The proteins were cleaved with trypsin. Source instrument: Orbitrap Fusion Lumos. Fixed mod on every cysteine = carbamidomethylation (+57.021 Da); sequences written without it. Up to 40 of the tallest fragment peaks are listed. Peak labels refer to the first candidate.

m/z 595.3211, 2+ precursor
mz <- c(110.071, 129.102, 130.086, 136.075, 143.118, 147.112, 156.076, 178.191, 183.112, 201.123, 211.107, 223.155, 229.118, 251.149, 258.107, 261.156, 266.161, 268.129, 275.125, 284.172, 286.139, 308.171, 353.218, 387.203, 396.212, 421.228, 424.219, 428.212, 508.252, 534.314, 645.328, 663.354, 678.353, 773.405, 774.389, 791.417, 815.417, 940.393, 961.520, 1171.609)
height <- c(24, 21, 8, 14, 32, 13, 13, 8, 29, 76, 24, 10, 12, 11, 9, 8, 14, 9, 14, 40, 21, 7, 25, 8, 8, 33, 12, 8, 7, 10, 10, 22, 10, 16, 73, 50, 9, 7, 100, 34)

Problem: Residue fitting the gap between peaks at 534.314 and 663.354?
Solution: That is a gap of 129.040, so it matches glutamate (E) (residue mass 129.043).

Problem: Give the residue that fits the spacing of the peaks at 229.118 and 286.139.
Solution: For a gap of 57.021, the match is glycine (G), with residue mass 57.021.

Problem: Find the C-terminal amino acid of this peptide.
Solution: Lysine, written K.

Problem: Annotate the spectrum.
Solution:
ion	m/z
immonium H	110.071
y1-H2O	129.102
y1-NH3	130.086
y1	147.112
a2	201.123
b2-H2O	211.107
internal IH-CO	223.155
b2	229.118
internal IH	251.149
internal QE	258.107
y2-H2O	266.161
b3-H2O	268.129
internal HH	275.125
y2	284.172
b3	286.139
y6-H2O(2+)	387.203
y6(2+)	396.212
y3	421.228
internal GIQE	428.212
internal QEIH	508.252
y4	534.314
y5	663.354
y6-H2O	773.405
y6-NH3	774.389
y6	791.417
y8	961.520

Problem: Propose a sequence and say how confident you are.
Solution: {"EVGIQEIHHK": "99%"}

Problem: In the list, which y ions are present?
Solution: y1, y2, y3, y4, y5, y6 and y8.

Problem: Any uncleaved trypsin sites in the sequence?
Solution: None.

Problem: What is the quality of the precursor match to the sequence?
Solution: The calculated m/z comes out at 595.3198, for an error of +2.1 ppm.

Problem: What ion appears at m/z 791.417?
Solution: m/z 791.417 is assigned as y6, that is, the last 6 residues (QEIHHK), charge 1+.